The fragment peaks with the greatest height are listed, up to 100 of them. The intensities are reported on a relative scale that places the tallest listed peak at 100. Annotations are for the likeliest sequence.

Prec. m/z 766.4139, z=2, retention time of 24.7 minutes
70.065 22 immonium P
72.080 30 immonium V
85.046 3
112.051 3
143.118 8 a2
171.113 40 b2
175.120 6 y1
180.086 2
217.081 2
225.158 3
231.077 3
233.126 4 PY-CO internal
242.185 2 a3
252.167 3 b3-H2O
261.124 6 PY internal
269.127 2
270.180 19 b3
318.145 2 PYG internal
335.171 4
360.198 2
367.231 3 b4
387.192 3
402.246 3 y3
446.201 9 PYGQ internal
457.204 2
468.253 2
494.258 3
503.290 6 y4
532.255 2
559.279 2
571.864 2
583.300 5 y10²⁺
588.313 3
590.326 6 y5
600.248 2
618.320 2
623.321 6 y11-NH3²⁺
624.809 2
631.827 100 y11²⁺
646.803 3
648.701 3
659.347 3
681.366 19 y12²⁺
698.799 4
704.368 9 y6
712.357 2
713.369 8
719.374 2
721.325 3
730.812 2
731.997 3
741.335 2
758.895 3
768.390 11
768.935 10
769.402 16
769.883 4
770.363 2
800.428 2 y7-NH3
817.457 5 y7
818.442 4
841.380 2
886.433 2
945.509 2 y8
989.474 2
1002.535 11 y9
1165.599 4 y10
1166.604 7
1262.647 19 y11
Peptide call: VAVPYGQLNSTQVR - confident, 99%
Error: -1.4 ppm
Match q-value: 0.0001
Protein: Nitrite/sulfite reductase (HU747_01670, A0ABR6V1F0)
Position in protein: 56-69
Species: Pseudomonas taiwanensis
Residues the ladder does not order: V1-A2, Q12-V13

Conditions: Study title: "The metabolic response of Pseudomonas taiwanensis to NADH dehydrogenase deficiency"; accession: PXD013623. The sample is from Pseudomonas taiwanensis. Experimental condition: strain: VLB120; material: cells. Proteins were subjected to digestion with trypsin. The peptides were measured on 6550 iFunnel Q-TOF LC/MS.